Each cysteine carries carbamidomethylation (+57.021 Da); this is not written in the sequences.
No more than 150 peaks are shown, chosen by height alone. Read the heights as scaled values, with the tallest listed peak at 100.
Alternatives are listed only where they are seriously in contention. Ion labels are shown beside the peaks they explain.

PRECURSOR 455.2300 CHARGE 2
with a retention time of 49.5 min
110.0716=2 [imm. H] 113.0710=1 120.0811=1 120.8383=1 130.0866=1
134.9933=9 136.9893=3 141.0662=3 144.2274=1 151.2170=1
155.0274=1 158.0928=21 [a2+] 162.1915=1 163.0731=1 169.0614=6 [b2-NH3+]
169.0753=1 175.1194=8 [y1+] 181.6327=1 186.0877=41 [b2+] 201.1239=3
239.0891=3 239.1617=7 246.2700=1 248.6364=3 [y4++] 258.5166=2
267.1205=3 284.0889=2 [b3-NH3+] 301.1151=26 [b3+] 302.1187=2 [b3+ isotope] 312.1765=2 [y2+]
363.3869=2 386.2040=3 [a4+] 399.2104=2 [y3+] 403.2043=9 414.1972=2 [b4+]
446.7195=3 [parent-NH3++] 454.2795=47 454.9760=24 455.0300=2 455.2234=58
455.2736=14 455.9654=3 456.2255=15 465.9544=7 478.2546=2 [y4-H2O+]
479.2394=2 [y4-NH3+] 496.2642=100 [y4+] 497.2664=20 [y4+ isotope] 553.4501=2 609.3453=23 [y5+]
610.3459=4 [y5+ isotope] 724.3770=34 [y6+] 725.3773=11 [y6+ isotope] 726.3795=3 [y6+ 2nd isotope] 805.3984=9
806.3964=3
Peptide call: NADIPSHR
Chance of being right: 0.99
Mods: none; Precursor error: -1.1 ppm; Explained intensity: 57%; Bond coverage: 6 of 7; Residues the ladder does not order: N1-A2

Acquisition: The specimen is from Homo sapiens. For these spectra the fragmentation method was HCD.